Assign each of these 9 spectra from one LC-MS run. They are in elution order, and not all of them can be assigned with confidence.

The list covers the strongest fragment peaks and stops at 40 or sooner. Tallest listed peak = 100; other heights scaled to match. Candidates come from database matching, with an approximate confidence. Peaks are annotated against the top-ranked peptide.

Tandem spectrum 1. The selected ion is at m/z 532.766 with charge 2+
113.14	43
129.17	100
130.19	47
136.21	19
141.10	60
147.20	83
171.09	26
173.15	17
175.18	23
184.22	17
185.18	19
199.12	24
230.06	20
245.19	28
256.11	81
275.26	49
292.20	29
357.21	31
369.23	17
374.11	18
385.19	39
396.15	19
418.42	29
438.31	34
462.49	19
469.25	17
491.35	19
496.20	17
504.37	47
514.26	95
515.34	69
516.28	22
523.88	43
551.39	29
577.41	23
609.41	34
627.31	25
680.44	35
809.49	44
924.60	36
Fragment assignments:
- 113.14: a2
- 129.17: y1-H2O
- 136.21: immonium Y
- 141.10: b2
- 147.20: y1
- 256.11: b3
- 275.26: y2
- 385.19: b4
- 438.31: y3
- 491.35: y8++
- 496.20: b5-H2O
- 514.26: b5
- 523.88: p-H2O++
- 551.39: y4
- 627.31: b6
- 680.44: y5
- 809.49: y6
- 924.60: y7
Top candidate: [+26.0157]-GGDEELYKK
Confidence: 85%
Also possible: none close
Measured neutral mass: 1063.517 Da

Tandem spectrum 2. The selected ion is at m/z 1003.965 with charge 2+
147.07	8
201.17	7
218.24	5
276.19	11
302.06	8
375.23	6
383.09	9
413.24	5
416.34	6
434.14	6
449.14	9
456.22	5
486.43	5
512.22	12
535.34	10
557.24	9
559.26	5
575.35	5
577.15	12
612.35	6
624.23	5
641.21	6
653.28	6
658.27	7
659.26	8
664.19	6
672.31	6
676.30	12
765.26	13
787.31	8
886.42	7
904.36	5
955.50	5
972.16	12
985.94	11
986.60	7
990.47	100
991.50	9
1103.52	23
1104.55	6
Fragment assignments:
- 147.07: y1
- 218.24: y2
- 302.06: y3-NH3
- 383.09: b4-H2O
- 434.14: y4
- 512.22: b5-H2O
- 535.34: y5
- 659.26: b6-H2O
- 664.19: y6
- 765.26: y7
- 787.31: b7-H2O
- 886.42: b8-H2O
- 904.36: b8
- 990.47: y9
- 991.50: y9 13C
- 1103.52: y10
- 1104.55: y10 13C
Top candidate: EVN[+0.9840]GEM[+15.9949]QVIPQTETDTAK
Confidence: 75%
Also possible: EVNGEM[+15.9949]Q[+0.9840]VIPQTETDTAK, probability 10%
Localization is not certain.
Measured neutral mass: 2005.915 Da

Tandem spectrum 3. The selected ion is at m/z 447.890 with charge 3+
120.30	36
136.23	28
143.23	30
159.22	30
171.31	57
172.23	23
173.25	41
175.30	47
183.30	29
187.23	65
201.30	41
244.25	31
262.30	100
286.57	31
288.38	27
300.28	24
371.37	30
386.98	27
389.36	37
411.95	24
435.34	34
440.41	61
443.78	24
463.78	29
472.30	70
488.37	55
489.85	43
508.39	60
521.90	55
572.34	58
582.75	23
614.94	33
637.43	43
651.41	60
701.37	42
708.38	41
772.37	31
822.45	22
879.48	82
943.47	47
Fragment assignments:
- 143.23: a2
- 175.30: y1
- 288.38: y2
- 300.28: b3
- 386.98: y6++
- 435.34: y3
- 443.78: y7++
- 472.30: y8++
- 521.90: y9++
- 572.34: y4
- 614.94: y11++
- 701.37: y5
- 772.37: y6
- 943.47: y8
Top candidate: LGEVGNAEHM[+15.9949]LR
Confidence: 99%
Also possible: none close
Measured neutral mass: 1340.648 Da

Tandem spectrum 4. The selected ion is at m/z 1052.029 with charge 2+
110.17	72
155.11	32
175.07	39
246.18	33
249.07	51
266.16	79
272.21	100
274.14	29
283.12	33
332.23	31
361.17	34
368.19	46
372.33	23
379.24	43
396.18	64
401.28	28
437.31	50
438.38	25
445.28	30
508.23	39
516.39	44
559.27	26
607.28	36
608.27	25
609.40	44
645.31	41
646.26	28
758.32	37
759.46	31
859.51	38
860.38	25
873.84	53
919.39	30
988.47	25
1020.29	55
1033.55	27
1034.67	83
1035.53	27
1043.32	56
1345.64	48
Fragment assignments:
- 175.07: y1
- 249.07: b2-NH3
- 266.16: b2
- 272.21: y2
- 361.17: b3-H2O
- 379.24: b3
- 401.28: y3
- 508.23: b4
- 559.27: y9++
- 609.40: y5
- 645.31: b5
- 758.32: b6
- 859.51: y7
- 860.38: y7 13C
- 988.47: y8
Top candidate: HQLEHILNEEHIAHEPR at M+1
Confidence: 90%
Also possible: HQLEHILN[+0.9840]EEHIAHEPR, probability 10%
The 1 Da shift has two readings: isotope or deamidation.
Measured neutral mass: 2102.043 Da (M+1 peak)

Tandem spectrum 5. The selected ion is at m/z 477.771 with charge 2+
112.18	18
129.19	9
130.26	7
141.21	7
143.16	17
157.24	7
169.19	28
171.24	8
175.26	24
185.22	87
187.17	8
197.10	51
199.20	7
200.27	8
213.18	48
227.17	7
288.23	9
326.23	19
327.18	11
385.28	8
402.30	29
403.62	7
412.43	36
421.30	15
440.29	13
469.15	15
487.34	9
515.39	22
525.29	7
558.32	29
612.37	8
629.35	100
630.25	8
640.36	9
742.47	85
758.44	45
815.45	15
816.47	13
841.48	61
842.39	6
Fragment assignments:
- 112.18: a1
- 157.24: y1-H2O
- 169.19: a2
- 175.26: y1
- 197.10: b2
- 288.23: y2
- 326.23: b3
- 385.28: y3-NH3
- 402.30: y3
- 440.29: b4
- 469.15: p-H2O++
- 515.39: y4
- 525.29: a5
- 612.37: y5-NH3
- 629.35: y5
- 630.25: y5 13C
- 758.44: y6
- 815.45: y7
Top candidate: [+26.0157]-IGENINIR
Confidence: 80%
Also possible: none close
Measured neutral mass: 953.527 Da

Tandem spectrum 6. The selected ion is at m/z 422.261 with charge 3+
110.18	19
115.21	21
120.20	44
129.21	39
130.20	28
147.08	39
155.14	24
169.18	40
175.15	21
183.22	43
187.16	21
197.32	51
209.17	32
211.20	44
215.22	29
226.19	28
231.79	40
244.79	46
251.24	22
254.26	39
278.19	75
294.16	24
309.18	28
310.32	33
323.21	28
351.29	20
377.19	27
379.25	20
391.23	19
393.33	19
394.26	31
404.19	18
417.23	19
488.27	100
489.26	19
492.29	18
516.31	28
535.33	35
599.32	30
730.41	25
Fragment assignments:
- 147.08: y1
- 226.19: b2
- 244.79: y4++
- 278.19: y2
- 309.18: y5++
- 323.21: b3
- 391.23: y3
- 404.19: b4-H2O
- 488.27: y4
- 489.26: y4 13C
- 535.33: b5
- 730.41: y6
Top candidate: [+26.0157]-AKPVLLEPIMK
Confidence: 85%
Also possible: none close
Measured neutral mass: 1263.761 Da

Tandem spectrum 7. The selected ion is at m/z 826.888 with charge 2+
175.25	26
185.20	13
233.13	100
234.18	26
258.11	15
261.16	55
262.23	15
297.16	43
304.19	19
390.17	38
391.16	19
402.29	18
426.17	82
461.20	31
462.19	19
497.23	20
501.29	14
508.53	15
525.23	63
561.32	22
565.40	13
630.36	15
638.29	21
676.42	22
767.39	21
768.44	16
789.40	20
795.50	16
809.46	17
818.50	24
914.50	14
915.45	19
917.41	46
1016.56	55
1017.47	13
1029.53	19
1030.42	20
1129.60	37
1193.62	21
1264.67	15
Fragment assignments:
- 175.25: y1
- 233.13: a2
- 261.16: b2
- 390.17: b3
- 402.29: y3
- 461.20: b4
- 501.29: y4
- 630.36: y5
- 767.39: y6
- 914.50: y7
- 1029.53: y8
Top candidate: [+26.0157]-AYEAYDFHEVVQR
Confidence: 80%
Also possible: none close
Measured neutral mass: 1651.761 Da

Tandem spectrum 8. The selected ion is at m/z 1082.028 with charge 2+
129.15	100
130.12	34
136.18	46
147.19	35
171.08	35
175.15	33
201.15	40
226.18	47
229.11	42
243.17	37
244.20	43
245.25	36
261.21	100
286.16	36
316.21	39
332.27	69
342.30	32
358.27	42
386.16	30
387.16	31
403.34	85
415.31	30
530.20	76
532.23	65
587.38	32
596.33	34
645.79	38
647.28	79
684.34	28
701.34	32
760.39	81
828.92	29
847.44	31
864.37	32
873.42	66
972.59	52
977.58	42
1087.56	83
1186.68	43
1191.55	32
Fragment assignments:
- 129.15: y1-H2O
- 136.18: immonium Y
- 147.19: y1
- 171.08: b1
- 243.17: y2-H2O
- 261.21: y2
- 286.16: b2
- 332.27: y3
- 387.16: a3
- 403.34: y4
- 415.31: b3
- 530.20: b4
- 532.23: y5
- 587.38: b5
- 596.33: b10++
- 647.28: y6
- 684.34: b6-NH3
- 701.34: b6
- 760.39: y7
- 864.37: b7
- 873.42: y8
- 972.59: y9
- 977.58: b8
- 1087.56: y10
- 1186.68: y11
- 1191.55: b10
Top candidate: [+42.0106]-KDEDGNYLVDVILDEAANK
Confidence: 85%
Also possible: none close
Measured neutral mass: 2162.041 Da

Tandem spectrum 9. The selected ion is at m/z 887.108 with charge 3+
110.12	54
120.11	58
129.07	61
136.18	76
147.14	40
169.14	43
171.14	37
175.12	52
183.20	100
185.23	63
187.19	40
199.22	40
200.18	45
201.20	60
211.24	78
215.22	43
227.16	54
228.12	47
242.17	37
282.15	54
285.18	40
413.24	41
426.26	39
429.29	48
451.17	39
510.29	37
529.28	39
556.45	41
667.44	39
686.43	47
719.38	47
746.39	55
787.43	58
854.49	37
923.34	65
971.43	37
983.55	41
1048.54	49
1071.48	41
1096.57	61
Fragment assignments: nothing assigned
Top candidate: unassigned
Measured neutral mass: 2658.302 Da

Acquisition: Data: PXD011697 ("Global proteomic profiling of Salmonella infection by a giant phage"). Taxon: Salmonella phage SPN3US. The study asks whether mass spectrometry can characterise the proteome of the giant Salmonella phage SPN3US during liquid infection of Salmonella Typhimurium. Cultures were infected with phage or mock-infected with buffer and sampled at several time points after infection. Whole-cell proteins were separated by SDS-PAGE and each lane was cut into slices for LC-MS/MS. Proteolysis was carried out with trypsin. Recorded on Orbitrap Fusion Lumos. Fragments were measured at unit resolution, so match them within 0.5 m/z.